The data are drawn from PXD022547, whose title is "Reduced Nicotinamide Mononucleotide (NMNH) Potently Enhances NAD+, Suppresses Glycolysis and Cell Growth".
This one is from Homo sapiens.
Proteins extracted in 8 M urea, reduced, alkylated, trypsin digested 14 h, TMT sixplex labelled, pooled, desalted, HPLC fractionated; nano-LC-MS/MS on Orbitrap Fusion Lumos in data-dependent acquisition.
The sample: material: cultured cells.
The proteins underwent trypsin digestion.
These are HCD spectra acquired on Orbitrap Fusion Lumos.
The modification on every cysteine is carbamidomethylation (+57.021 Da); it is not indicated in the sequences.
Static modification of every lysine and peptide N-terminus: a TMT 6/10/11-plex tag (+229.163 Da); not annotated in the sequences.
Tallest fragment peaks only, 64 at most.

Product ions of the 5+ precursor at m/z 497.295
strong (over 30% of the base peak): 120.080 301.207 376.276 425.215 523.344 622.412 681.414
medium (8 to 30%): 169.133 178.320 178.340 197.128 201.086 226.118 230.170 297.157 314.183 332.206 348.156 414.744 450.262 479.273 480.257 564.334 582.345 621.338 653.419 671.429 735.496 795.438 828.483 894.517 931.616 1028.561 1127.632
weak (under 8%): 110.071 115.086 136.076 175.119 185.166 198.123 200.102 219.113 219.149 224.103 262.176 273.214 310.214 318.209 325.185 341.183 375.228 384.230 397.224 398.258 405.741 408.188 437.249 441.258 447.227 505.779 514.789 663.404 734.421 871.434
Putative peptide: APPSVFAEVPQAQPVLVFK
Reliability: 0.99
PTMs: only the fixed ones | Explained intensity: 74% | Backbone bonds with an ion: 12 of 18 | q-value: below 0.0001 | Protein match: Aspartate aminotransferase, cytoplasmic (GOT1, P17174) | Position in protein: 2-20 | Organism: Homo sapiens | Measured neutral mass: 2481.439 Da
Annotated peaks:
120.080  imm(F)
169.133  internal VP-28
197.128  internal VP
198.123  internal PQ-28
200.102  internal QA
201.086  internal AE
219.113  internal FA
226.118  internal PQ
230.170  whole tag
262.176  y2(2+)
273.214  a1
297.157  internal PQA
301.207  b1
310.214  internal PVL
325.185  internal VPQ
348.156  internal FAE
376.276  y1
398.258  b2
425.215  internal PQAQ
447.227  internal VFAE
523.344  y2
564.334  b4-18
582.345  b4
621.338  internal PQAQPV
622.412  y3
653.419  a5
663.404  b5-18
681.414  b5
735.496  y4
828.483  b6
931.616  y6
1028.561  b8
1127.632  b9